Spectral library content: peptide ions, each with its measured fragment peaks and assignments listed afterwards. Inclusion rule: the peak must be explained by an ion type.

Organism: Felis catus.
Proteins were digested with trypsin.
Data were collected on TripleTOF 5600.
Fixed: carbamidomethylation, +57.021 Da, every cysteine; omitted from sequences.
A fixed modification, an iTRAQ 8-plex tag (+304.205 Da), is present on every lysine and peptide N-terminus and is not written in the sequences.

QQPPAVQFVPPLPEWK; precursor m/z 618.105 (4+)
(305.210;20.2) "intact tag"
(433.269;48.1) "b1"
(451.315;53.5) "y1"
(534.291;9.5) "internal PPLPE"
(561.327;100.0) "b2"
(637.392;37.4) "y2"
(640.345;11.4) "internal PPAVQF"
(925.536;16.1) "b6"
(1053.592;11.2) "b7"
(1170.678;18.2) "y7"
Probability correct: 0.99

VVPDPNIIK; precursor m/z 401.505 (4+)
(325.187;12.3) "internal PNI"
(327.131;5.1) "internal DPN"
(376.283;15.8) "a1"
(404.276;100.0) "b1"
(424.182;10.7) "internal PDPN"
(451.314;61.9) "y1"
(503.351;23.3) "b2"
(715.417;7.8) "b4"
Probability correct: 0.95

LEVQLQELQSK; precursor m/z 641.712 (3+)
(228.134;10.5) "internal VQ"
(242.152;22.4) "internal QL"
(258.107;12.6) "internal QE"
(305.211;25.7) "intact tag"
(418.298;48.5) "b1"
(451.317;70.9) "y1"
(538.350;57.4) "y2"
(547.332;100.0) "b2"
(646.411;33.5) "b3"
(649.386;10.6) "y3-NH3"
(666.414;11.2) "y3"
(774.473;46.4) "b4"
(887.554;14.2) "b5"
(1015.602;13.3) "b6"
(1144.657;12.4) "b7"
Probability correct: 0.99